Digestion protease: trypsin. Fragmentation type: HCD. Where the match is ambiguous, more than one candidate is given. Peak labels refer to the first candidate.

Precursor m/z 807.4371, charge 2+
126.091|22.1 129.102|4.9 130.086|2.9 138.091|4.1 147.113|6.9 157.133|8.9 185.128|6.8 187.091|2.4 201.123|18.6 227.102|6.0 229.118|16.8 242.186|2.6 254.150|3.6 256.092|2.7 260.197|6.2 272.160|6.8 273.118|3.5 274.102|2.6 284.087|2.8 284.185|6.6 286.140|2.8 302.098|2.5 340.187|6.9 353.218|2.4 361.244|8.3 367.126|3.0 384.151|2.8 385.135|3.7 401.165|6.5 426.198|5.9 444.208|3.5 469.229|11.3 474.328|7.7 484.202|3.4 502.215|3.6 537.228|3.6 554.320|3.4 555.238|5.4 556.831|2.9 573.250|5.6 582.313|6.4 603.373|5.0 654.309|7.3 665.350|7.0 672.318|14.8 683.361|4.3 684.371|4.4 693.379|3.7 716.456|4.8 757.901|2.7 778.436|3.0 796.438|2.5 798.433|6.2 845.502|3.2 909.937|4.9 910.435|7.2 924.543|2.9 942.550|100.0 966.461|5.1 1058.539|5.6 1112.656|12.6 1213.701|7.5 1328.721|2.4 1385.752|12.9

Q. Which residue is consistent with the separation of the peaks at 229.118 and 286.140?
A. Observed difference: 57.022. Matching residue: glycine (G). Residue mass: 57.021.

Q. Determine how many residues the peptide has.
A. Residue count: 14.

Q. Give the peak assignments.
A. 147.113 y1 +K, 260.197 y2 +L, 361.244 y3 +T, 474.328 y4 +L, 603.373 y5 +E, 716.456 y6 +L, 845.502 y7 +E, 942.550 y8 +P, 1112.656 y9 +K[Acetyl], 556.831 y9(2+), 1213.701 y10 +T, 1328.721 y11 +D, 1385.752 y12 +G, 693.379 y12(2+), 757.901 y13(2+) +E, 229.118 b2 +VE, 286.140 b3 +G, 401.165 b4 +D, 502.215 b5 +T, 672.318 b6 +K[Acetyl], 129.102 y1-H2O, 130.086 y1-NH3, 242.186 y2-H2O, 924.543 y8-H2O, 684.371 y12-H2O(2+), 484.202 b5-H2O, 654.309 b6-H2O, 201.123 a2, 798.433 parent-H2O(2+), 227.102 int. PE, 254.150 int. TK[Acetyl]-H2O, 256.092 int. GDT-H2O, 272.160 int. TK[Acetyl], 274.102 int. GDT, 284.087 int. EGD-H2O, 302.098 int. EGD, 340.187 int. PEL, 444.208 int. GDTK[Acetyl], 469.229 int. PELE, 582.313 int. PELEL, 683.361 int. PELELT, 126.091 imm K(ac)-NH3

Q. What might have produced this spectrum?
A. VEGDTK[Acetyl]PELELTLK
Est. probability: 0.90
Competing matches: nothing close